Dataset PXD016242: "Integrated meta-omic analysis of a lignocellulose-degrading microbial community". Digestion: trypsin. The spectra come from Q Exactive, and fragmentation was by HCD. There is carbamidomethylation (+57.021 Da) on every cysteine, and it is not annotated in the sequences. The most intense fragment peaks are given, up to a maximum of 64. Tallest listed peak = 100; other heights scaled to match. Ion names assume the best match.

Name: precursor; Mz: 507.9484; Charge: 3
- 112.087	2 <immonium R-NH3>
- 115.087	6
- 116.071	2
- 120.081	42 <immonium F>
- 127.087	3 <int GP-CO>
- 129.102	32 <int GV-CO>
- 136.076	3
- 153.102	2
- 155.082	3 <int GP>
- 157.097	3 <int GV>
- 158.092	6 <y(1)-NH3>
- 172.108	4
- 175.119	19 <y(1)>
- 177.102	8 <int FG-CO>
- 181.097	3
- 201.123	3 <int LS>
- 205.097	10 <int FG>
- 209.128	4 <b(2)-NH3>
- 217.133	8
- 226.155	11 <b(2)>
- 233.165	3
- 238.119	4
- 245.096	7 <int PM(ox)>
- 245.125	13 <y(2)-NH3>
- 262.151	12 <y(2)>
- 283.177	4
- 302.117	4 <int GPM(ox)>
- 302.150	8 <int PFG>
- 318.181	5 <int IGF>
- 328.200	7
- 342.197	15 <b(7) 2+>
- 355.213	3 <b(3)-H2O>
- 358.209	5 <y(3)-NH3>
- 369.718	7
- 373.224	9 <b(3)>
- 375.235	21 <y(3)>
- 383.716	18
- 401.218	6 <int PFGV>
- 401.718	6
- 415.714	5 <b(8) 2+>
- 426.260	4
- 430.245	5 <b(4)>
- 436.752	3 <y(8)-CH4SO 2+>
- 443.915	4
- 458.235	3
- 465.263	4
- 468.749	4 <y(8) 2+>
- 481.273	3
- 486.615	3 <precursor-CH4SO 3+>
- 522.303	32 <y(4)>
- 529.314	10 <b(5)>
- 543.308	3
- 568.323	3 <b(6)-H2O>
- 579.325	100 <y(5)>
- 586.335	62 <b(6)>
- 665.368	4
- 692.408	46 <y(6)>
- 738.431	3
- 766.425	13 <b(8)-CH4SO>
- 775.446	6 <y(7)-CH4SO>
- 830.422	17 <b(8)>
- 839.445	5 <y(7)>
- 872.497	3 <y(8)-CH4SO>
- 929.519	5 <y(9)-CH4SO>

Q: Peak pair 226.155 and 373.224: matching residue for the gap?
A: Gap: 147.069 | Match: phenylalanine (F) | Residue mass: 147.068

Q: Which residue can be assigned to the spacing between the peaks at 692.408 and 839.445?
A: For a gap of 147.037, the match is methionine (M) with oxidation, with residue mass 147.035.

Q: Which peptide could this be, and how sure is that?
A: KPFGVGPM(ox)IGFLSR
Confidence: near certain, 99%